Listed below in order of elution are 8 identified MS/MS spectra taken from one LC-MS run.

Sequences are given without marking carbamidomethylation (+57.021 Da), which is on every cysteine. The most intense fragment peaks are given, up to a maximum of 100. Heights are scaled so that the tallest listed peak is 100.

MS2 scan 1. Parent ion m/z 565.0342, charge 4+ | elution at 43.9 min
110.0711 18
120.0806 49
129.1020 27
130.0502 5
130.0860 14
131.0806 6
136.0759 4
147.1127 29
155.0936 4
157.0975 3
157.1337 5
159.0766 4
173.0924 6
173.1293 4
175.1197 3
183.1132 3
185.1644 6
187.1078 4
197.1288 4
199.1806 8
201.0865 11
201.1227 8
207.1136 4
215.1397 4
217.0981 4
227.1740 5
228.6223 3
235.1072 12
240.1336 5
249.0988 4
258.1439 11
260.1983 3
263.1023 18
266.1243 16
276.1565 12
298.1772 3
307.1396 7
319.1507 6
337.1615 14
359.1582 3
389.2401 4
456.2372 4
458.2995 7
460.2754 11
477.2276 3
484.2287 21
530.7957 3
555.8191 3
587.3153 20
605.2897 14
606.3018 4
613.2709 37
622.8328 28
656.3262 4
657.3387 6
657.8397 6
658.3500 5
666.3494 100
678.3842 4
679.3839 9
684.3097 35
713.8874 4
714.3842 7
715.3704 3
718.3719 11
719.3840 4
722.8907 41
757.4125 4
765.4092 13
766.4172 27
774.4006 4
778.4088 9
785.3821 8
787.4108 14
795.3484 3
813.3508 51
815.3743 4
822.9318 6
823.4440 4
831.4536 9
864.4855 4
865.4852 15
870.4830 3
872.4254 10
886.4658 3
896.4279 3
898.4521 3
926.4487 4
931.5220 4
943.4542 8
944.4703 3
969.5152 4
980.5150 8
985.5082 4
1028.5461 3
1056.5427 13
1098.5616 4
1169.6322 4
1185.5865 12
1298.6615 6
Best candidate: HQAFEAELSANQSRIDALEK
Estimated confidence: firm, 99%
Alternative assignments: none in contention
Fragment matches: y12^2+ = 666.3494 | b7 = 813.3508 | immonium F = 120.0806 | y13^2+ = 722.8907 | b5 = 613.2709 | b6 = 684.3097 | y1 = 147.1127 | y11^2+ = 622.8328 | y1-H2O = 129.1020 | b4 = 484.2287 | y10^2+ = 587.3153 | immonium H = 110.0711 | b2 = 266.1243 | b3 = 337.1615 | y1-NH3 = 130.0860 | y14^2+ = 787.4108 | y2 = 276.1565 | internal-EA = 201.0865 | y2-H2O = 258.1439 | y4 = 460.2754 | y14-H2O^2+ = 778.4088 | internal-LS = 201.1227 | b14^2+ = 785.3821 | y13-NH3^2+ = 714.3842 | b5^2+ = 307.1396 | y15^2+ = 822.9318 | y12-NH3^2+ = 657.8397 | internal-SA-CO = 131.0806 | y12-H2O^2+ = 657.3387 | internal-EA-CO = 173.0924 | b3-H2O = 319.1507 | internal-LS-CO = 173.1293 | a4 = 456.2372 | y13-H2O^2+ = 713.8874 | y3 = 389.2401 | b2-NH3 = 249.0988 | internal-SA = 159.0766 | y8 = 931.5220 | b7-H2O = 795.3484 | internal-LS-H2O = 183.1132
Probable co-eluting peptide: FDVSGYPTIK [z=2] - y2 = 260.1983 | b2 = 263.1023 | y4 = 458.2995 | y6 = 678.3842 | y7 = 765.4092 | y8 = 864.4855

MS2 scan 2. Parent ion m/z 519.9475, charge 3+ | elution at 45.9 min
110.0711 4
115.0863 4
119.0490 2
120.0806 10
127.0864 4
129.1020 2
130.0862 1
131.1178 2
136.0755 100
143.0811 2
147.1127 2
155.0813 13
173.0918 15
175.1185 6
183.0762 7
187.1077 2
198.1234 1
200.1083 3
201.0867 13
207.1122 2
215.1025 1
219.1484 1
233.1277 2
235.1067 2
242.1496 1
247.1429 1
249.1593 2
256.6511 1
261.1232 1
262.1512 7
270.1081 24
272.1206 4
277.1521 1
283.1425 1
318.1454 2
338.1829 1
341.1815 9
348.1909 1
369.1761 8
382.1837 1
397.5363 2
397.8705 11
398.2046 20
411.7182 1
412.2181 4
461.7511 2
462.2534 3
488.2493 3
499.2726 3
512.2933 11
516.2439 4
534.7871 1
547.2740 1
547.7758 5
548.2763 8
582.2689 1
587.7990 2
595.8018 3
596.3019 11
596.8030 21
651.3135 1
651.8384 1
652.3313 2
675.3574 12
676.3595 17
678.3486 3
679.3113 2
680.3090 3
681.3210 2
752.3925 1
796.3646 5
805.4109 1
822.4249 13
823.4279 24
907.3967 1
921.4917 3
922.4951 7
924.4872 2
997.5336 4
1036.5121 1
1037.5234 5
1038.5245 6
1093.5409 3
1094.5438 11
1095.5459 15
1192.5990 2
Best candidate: AALYAAPYKSDFLK
Estimated confidence: good, 90%
Alternative assignments: none in contention
Fragment matches: immonium Y = 136.0755 | immonium F = 120.0806 | a2 = 115.0863 | y8 = 997.5336 | y8^2+ = 499.2726 | b2 = 143.0811 | y1-H2O = 129.1020 | y1 = 147.1127 | y11^2+ = 651.8384 | y1-NH3 = 130.0862 | y9^2+ = 534.7871 | internal-ALY = 348.1909

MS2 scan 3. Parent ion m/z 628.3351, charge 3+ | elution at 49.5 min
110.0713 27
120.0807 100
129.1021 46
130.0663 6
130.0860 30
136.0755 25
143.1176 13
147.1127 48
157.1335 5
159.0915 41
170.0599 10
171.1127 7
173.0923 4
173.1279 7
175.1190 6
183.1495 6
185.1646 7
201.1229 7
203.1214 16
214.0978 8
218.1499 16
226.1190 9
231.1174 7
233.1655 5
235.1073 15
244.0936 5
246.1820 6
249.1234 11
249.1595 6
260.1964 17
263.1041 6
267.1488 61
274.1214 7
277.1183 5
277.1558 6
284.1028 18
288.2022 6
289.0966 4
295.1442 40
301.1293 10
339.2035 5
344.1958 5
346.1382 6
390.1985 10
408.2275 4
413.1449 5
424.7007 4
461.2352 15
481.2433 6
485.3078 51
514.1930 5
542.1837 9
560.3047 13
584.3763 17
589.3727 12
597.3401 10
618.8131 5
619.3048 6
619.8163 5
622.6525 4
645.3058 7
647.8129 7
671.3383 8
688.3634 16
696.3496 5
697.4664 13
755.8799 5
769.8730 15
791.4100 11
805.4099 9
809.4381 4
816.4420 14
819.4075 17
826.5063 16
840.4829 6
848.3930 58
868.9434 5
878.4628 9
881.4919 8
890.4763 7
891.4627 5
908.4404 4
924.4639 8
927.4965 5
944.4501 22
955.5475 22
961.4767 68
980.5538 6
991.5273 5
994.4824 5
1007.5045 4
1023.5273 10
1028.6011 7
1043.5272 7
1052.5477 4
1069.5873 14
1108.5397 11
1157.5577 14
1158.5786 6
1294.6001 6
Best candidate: MERDILADVNHPFVVK
Estimated confidence: firm, 99%
Alternative assignments: none in contention
Fragment matches: immonium F = 120.0807 | y1 = 147.1127 | y1-H2O = 129.1021 | y1-NH3 = 130.0860 | immonium H = 110.0713 | b8 = 944.4501 | b14^2+ = 819.4075 | b13^2+ = 769.8730 | b10 = 1157.5577 | y5 = 589.3727 | y3^2+ = 173.1279 | b9 = 1043.5272 | b11^2+ = 647.8129 | b5 = 645.3058 | y7 = 840.4829 | y2 = 246.1820 | b11 = 1294.6001 | b15^2+ = 868.9434 | b12^2+ = 696.3496 | internal-PFV = 344.1958 | parent-NH3^3+ = 622.6525

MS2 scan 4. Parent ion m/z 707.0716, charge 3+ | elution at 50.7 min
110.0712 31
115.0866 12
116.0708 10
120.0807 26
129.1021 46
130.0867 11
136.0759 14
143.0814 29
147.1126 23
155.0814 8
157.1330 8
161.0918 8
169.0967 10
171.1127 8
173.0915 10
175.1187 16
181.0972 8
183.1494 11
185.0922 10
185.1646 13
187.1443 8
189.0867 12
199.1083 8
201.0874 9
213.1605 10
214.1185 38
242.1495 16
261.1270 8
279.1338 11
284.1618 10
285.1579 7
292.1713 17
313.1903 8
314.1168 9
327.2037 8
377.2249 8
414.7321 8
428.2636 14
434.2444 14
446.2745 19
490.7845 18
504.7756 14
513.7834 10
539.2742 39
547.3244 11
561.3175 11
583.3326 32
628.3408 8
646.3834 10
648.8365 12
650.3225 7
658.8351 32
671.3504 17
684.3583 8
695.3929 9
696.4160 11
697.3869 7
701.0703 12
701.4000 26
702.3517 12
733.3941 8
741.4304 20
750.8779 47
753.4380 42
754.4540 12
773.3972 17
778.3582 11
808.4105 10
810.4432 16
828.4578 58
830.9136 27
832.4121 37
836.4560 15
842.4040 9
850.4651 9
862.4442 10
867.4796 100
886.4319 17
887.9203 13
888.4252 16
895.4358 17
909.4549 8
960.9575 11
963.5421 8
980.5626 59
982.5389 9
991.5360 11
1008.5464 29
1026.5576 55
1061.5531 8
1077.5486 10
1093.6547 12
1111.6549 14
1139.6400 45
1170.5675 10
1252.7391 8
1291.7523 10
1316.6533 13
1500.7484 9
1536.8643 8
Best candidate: LREQTLSPTIINGLHSIAR
Estimated confidence: firm, 99%
Alternative assignments: none in contention
Fragment matches: y8 = 867.4796 | y9 = 980.5626 | b7 = 828.4578 | b9 = 1026.5576 | b10 = 1139.6400 | y7 = 753.4380 | y5 = 583.3326 | immonium H = 110.0712 | b9-H2O = 1008.5464 | parent-NH3^3+ = 701.4000 | b6 = 741.4304 | y4 = 446.2745 | y9^2+ = 490.7845 | y5^2+ = 292.1713 | y1 = 175.1187 | b7-H2O = 810.4432 | y4-H2O = 428.2636 | y8^2+ = 434.2444 | b9-H2O^2+ = 504.7756 | a10 = 1111.6549 | parent-H2O^3+ = 701.0703 | y10 = 1093.6547 | y6 = 696.4160 | y10^2+ = 547.3244 | b10-H2O^2+ = 561.3175 | y12^2+ = 646.3834 | y12 = 1291.7523 | b9^2+ = 513.7834 | internal-SP = 185.0922 | y8-NH3 = 850.4651 | internal-PT-H2O = 181.0972 | y9-NH3 = 963.5421 | b11 = 1252.7391 | b14 = 1536.8643 | b7^2+ = 414.7321 | y7^2+ = 377.2249 | b5 = 628.3408 | internal-GL = 171.1127 | internal-PT = 199.1083 | internal-ING = 285.1579

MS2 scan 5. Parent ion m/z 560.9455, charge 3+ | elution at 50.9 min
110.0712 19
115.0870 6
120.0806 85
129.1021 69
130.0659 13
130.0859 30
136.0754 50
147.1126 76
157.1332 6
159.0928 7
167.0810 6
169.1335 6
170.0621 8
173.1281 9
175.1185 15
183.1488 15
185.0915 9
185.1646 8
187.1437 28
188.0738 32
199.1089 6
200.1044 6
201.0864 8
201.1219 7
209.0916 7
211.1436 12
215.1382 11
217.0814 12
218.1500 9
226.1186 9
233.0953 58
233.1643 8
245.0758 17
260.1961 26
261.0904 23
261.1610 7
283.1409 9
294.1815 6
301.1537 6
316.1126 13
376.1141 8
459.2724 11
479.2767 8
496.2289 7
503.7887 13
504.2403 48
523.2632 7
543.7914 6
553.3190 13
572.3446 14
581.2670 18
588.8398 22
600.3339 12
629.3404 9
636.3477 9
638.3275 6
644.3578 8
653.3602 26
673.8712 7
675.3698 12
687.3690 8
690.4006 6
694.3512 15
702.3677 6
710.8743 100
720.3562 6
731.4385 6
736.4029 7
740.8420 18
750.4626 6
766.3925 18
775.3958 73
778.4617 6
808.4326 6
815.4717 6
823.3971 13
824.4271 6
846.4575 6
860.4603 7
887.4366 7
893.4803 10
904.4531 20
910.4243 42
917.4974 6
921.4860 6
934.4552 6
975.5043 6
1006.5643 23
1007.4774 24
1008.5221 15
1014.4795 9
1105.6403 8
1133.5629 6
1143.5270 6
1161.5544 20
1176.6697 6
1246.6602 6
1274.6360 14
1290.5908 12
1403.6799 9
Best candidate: MEDEAVLDRGASFLK
Estimated confidence: firm, 99%
Alternative assignments: none in contention
Fragment matches: y13^2+ = 710.8743 | immonium F = 120.0806 | y1 = 147.1126 | y14^2+ = 775.3958 | y1-H2O = 129.1021 | a2 = 233.0953 | y1-NH3 = 130.0859 | y2 = 260.1961 | y12^2+ = 653.3602 | y9 = 1006.5643 | b2 = 261.0904 | y11^2+ = 588.8398 | y14-H2O^2+ = 766.3925 | y9^2+ = 503.7887 | internal-DEA = 316.1126 | y10^2+ = 553.3190 | y8 = 893.4803 | y10 = 1105.6403 | y12-H2O^2+ = 644.3578 | b3 = 376.1141 | y7 = 778.4617 | y11 = 1176.6697 | y13-NH3^2+ = 702.3677

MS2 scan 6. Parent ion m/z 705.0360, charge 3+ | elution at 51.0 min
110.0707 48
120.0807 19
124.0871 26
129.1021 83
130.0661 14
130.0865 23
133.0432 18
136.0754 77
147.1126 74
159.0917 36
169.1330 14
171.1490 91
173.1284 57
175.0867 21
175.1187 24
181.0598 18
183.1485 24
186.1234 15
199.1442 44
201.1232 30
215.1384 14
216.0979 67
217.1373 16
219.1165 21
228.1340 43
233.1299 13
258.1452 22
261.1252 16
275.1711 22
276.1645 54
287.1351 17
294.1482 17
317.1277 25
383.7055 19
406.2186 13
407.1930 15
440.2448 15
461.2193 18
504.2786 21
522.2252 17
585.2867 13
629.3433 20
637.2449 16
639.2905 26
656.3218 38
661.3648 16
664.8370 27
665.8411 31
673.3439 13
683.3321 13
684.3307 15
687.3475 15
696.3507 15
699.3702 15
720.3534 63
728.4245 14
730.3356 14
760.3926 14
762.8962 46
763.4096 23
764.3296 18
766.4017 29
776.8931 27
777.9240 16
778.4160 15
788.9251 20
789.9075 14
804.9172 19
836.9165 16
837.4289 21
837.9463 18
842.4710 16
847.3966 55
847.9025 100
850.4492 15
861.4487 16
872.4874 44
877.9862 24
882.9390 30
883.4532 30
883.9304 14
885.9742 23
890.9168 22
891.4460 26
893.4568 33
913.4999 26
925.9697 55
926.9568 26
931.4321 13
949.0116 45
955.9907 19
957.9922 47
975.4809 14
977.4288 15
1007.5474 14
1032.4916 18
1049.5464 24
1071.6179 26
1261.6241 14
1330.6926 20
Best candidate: VVELDNIPVRLTPSGNDM[Oxidation]K
Estimated confidence: good, 90%
Alternative assignments: none in contention
Fragment matches: a2 = 171.1490 | y1-H2O = 129.1021 | y1 = 147.1126 | y17^2+ = 957.9922 | b2 = 199.1442 | y16^2+ = 893.4568 | y12^2+ = 665.8411 | b7-NH3 = 766.4017 | y1-NH3 = 130.0865 | y12 = 1330.6926 | y15-CH4SO^2+ = 804.9172 | y7 = 764.3296 | y2 = 294.1482 | y15^2+ = 836.9165 | parent-NH3^3+ = 699.3702 | b18-NH3^2+ = 975.4809

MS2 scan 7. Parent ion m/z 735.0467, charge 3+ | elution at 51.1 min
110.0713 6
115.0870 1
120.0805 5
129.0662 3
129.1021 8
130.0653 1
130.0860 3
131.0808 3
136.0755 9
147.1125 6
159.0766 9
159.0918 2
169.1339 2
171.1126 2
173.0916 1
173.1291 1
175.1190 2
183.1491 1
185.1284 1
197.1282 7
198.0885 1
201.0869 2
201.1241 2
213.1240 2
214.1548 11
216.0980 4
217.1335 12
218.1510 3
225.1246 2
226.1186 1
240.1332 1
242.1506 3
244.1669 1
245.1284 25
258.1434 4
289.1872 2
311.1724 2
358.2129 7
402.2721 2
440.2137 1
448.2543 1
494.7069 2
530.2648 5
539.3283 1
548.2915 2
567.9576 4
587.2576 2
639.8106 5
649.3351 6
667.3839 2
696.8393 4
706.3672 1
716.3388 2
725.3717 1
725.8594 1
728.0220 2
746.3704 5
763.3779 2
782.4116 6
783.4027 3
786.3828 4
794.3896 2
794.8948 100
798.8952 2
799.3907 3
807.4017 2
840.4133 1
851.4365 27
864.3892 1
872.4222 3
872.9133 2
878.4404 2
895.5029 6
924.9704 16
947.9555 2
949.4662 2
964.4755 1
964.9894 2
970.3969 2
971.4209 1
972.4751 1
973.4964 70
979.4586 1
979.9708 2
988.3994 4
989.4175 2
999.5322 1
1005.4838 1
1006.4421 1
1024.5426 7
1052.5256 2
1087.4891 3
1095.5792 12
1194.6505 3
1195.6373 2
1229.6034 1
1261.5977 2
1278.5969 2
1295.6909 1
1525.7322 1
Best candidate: SAVPFLPVNPEYSATRNQGR
Estimated confidence: firm, 99%
Alternative assignments: none in contention
Fragment matches: y14^2+ = 794.8948 | y17^2+ = 973.4964 | y15^2+ = 851.4365 | internal-PF = 245.1284 | y16^2+ = 924.9704 | internal-PF-CO = 217.1335 | immonium Y = 136.0755 | b2 = 159.0766 | internal-PFL = 358.2129 | internal-VP = 197.1282 | y17^3+ = 649.3351 | immonium F = 120.0805 | y11^2+ = 639.8106 | y13^2+ = 746.3704 | b3 = 258.1434 | y12^2+ = 696.8393 | y14-NH3^2+ = 786.3828 | y8-NH3 = 872.4222 | a2 = 131.0808 | y17-NH3^2+ = 964.9894 | internal-VP-CO = 169.1339 | y1 = 175.1190 | y9 = 1052.5256 | y11-NH3 = 1261.5977 | internal-AV = 171.1126 | internal-PVN = 311.1724 | internal-VNPE = 440.2137 | b3-H2O = 240.1332 | internal-AT = 173.0916

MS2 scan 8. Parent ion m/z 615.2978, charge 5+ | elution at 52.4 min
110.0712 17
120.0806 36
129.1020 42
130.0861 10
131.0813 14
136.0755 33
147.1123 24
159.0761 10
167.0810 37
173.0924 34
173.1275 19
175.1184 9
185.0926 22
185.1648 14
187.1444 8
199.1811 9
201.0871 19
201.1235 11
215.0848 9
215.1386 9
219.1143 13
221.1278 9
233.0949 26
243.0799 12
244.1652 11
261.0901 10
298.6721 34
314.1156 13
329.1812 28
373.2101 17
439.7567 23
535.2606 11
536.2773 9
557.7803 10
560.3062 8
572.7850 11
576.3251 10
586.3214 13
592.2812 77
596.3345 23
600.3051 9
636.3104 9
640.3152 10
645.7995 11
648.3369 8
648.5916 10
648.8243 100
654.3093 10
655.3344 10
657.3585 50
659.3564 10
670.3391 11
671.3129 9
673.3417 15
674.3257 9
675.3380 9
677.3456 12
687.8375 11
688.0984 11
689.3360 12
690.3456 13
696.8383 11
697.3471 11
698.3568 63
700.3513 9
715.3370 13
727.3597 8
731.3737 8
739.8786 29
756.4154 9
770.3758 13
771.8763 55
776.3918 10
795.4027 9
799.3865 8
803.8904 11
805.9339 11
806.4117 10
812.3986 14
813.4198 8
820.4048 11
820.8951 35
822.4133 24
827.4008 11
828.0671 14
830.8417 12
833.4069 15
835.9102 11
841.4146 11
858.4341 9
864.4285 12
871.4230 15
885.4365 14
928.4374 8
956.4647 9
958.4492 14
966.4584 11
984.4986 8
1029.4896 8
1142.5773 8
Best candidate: EMASGVNTRIDDLQM[Oxidation]VLNQTEDHRQR
Estimated confidence: good, 90%
Alternative assignments: none in contention
Fragment matches: y10^2+ = 648.8243 | y9^2+ = 592.2812 | y11^2+ = 698.3568 | y12^2+ = 771.8763 | y4^2+ = 298.6721 | y12-CH4SO^2+ = 739.8786 | a2 = 233.0949 | y4 = 596.3345 | immonium H = 110.0712 | y20^3+ = 833.4069 | y22^3+ = 885.4365 | b3-H2O = 314.1156 | b2-H2O = 243.0799 | y13-NH3^2+ = 827.4008 | y8^2+ = 535.2606 | y13^2+ = 835.9102 | b2 = 261.0901 | y10-NH3^2+ = 640.3152 | y19^3+ = 795.4027 | y1 = 175.1184 | b9-H2O = 928.4374

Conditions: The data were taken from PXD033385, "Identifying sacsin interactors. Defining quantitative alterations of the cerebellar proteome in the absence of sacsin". Organisms in this study: Homo sapiens and Mus musculus. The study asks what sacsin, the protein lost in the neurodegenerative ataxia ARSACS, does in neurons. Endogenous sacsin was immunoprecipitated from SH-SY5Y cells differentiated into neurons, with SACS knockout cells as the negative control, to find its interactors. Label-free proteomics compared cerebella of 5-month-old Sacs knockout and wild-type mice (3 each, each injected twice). The sample: strain: C57BL/6; material: cerebellum; genotype: Sacs knockout; extract: whole tissue lysate (8 M urea); method: Orbitrap Exploris 480. The proteins had been digested by trypsin. Ion dissociation was performed by HCD.